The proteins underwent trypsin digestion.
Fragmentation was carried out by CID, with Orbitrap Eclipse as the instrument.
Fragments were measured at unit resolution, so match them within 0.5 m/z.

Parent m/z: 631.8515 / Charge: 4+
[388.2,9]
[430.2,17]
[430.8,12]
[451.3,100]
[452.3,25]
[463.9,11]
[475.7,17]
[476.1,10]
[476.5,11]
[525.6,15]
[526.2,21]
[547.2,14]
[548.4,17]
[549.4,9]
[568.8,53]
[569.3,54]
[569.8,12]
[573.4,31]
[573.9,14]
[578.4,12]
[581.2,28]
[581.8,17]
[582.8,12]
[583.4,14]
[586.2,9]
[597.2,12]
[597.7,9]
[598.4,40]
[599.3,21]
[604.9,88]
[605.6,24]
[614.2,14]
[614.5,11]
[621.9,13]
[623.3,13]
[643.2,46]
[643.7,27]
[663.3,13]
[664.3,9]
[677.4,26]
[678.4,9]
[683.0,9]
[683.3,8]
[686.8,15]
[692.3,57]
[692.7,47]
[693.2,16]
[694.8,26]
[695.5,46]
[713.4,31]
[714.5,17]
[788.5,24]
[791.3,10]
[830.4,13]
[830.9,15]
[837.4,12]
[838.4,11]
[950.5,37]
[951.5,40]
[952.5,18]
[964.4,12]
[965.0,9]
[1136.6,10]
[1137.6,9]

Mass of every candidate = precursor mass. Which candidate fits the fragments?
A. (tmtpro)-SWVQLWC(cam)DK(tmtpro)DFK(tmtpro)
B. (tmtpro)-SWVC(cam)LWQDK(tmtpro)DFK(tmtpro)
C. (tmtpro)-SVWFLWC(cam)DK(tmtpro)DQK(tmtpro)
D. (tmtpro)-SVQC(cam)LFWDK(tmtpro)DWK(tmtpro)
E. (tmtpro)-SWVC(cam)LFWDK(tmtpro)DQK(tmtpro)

Answer: B
Match counts for b and y ions: 8 for A, 13 for B, 4 for C, 3 for D and 9 for E.

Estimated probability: 99%
Fragment ions: y1 at 451.3 | y2 at 598.4 | y3 at 713.4 | y4^2 at 573.4 | y6^2 at 694.8 | b2 at 578.4 | b3 at 677.4 | b4 at 837.4 | b5 at 950.5 | b6 at 1136.6 | b6^2 at 568.8 | y1 isotope at 452.3 | y2 isotope at 599.3 | b3 isotope at 678.4 | y3 isotope at 714.5 | b6 isotope at 1137.6